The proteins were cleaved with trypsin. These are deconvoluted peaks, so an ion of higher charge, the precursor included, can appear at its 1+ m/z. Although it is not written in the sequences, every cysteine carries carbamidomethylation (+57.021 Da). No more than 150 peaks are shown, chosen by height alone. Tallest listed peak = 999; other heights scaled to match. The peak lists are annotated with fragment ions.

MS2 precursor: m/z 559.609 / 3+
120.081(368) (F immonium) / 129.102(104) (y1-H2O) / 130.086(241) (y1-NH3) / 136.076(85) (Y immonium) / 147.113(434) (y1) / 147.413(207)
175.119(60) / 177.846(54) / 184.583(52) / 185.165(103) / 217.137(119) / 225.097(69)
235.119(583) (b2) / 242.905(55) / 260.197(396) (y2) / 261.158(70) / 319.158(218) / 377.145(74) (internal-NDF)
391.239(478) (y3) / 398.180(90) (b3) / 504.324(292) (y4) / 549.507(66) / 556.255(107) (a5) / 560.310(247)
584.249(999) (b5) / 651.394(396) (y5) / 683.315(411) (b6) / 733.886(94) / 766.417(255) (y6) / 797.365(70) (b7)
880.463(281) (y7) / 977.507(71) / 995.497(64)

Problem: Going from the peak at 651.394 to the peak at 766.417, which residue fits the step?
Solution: gap=115.023; residue=aspartate (D); residue mass=115.027

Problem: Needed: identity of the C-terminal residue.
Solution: Lysine, symbol K.

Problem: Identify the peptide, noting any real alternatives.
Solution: PHYGEVNNDFIMIK
How sure: 99%

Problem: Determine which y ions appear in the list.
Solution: y1, y2, y3, y4, y5, y6 and y7.

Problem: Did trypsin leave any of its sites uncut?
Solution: No site was missed.